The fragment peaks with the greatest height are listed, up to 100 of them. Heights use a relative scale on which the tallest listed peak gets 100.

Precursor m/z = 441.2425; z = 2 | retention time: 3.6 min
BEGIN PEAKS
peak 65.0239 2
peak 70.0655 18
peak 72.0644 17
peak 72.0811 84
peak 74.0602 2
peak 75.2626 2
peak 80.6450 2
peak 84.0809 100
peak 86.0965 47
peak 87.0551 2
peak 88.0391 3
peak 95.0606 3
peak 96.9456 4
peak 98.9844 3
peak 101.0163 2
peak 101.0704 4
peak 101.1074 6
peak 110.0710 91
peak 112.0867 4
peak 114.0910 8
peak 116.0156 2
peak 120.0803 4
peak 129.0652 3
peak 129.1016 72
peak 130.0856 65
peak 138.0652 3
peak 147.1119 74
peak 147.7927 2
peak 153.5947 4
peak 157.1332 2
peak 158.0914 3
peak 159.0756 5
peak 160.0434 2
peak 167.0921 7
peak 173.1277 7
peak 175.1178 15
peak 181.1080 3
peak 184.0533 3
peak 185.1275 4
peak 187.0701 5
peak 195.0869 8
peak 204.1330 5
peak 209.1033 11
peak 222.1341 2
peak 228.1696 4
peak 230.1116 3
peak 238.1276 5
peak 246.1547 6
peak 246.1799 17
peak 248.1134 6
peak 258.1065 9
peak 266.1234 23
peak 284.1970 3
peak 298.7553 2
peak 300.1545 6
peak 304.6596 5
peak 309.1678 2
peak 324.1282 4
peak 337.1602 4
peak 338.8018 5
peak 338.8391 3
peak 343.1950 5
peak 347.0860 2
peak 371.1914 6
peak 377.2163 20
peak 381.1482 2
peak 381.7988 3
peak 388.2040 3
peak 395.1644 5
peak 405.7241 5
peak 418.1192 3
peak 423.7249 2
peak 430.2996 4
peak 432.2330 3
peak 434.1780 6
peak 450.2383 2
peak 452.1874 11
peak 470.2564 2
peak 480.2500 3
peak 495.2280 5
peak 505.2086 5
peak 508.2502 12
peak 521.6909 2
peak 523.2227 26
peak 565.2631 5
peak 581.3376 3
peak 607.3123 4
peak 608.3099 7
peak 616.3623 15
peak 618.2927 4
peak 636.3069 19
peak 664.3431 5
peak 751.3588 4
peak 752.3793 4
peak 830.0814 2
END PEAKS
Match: AGHADALVK (0.99)
Elemental formula: C38H64N12O12; Explained intensity: 79%; Bond coverage: 8 of 8; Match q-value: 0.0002; Protein match: Metal-binding protein SmbP (smbP, A0A0K2GGB0); Location: 51-59; Taxon: Nitrospira moscoviensis
Peak labels:
m/z 84.08: imm K-NH3
m/z 110.07: imm H
m/z 72.08: imm V
m/z 147.11: y1
m/z 129.10: y1-H2O
m/z 130.09: y1-NH3
m/z 86.10: imm L/I
m/z 523.22: b6
m/z 266.12: b3
m/z 377.22: y7²⁺
m/z 636.31: b7
m/z 246.18: y2
m/z 616.36: y6
m/z 452.19: b5
m/z 209.10: int(HA)
m/z 258.11: int(ADA)
m/z 195.09: int(GH)
m/z 167.09: int(GH-CO)
m/z 608.31: a7
m/z 248.11: b3-H2O
m/z 371.19: int(ADAL)
m/z 300.15: int(DAL)
m/z 434.18: b5-H2O
m/z 101.11: imm K
m/z 159.08: int(AD-CO)
m/z 395.16: int(HADA)
m/z 238.13: a3
m/z 405.72: y8²⁺
m/z 495.23: a6
m/z 505.21: b6-H2O
m/z 187.07: int(AD)
m/z 618.29: b7-H2O
m/z 324.13: int(HAD)
m/z 337.16: b4
m/z 101.07: a2
m/z 228.17: y2-H2O
m/z 185.13: int(AL)
m/z 430.30: y4
m/z 129.07: b2
m/z 88.04: imm D
m/z 181.11: int(HA-CO)
m/z 284.20: int(ALV)
m/z 157.13: int(AL-CO)
m/z 381.15: int(GHAD)
m/z 309.17: a4

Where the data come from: Taxonomy: Nitrospira moscoviensis. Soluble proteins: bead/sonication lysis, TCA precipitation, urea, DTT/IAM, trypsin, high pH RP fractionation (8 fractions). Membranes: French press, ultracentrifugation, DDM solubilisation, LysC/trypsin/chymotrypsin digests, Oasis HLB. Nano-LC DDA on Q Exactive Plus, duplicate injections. The enzyme used for digestion was trypsin.